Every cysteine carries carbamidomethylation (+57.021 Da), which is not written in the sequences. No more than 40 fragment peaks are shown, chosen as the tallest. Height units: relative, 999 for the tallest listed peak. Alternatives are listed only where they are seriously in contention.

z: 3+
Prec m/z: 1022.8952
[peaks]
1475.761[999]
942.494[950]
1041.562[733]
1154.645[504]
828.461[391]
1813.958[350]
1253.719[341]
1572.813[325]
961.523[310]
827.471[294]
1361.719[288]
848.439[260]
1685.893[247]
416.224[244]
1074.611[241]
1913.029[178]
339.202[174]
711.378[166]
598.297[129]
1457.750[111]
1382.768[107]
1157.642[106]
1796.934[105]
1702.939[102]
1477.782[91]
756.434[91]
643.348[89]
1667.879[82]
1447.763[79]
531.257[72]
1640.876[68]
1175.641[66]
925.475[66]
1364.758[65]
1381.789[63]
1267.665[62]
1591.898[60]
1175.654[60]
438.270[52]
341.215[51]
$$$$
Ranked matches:
1. HAFEIIHLLTGENPLQVLVN[+0.9840]AIINSGPR - 95%
Chemical formula: C139H224N38O40 | Monoisotopic mass: 3065.6662 Da | Error: -0.8 ppm | Share of listed intensity explained: 88% | Protein: Small ribosomal subunit protein uS7 (Rps5, P24050) | Residues: 95-122
Interpreted peaks: 339.20 (PLQ internal) | 341.22 (LQV internal) | 416.22 (y4) | 438.27 (PLQV internal) | 598.30 (b5) | 643.35 (y6) | 711.38 (b6) | 756.43 (y7) | 827.47 (y8) | 848.44 (b7) | 925.48 (y9-NH3) | 942.49 (y9) | 961.52 (b8) | 1041.56 (y10) | 1074.61 (b9) | 1154.65 (y11) | 1157.64 (b10-H2O) | 1175.65 (b10) | 1253.72 (y12) | 1361.72 (b12) | 1364.76 (y13-NH3) | 1447.76 (a13) | 1457.75 (b13-H2O) | 1475.76 (b13) | 1572.81 (b14) | 1667.88 (b15-H2O) | 1685.89 (b15) | 1796.93 (b16-NH3) | 1813.96 (b16) | 1913.03 (b17)

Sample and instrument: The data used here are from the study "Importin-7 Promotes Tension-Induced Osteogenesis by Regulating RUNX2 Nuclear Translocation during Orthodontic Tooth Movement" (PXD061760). Sampled organism(s): Rattus norvegicus. Sample details: material: bone marrow mesenchymal stem cells (lysate); pull-down: anti-IPO7 antibody; extract: immunoprecipitate. For digestion, trypsin was used. Measured on Q Exactive. Processing: isotope clusters collapsed and converted to charge 1; other peaks left as measured.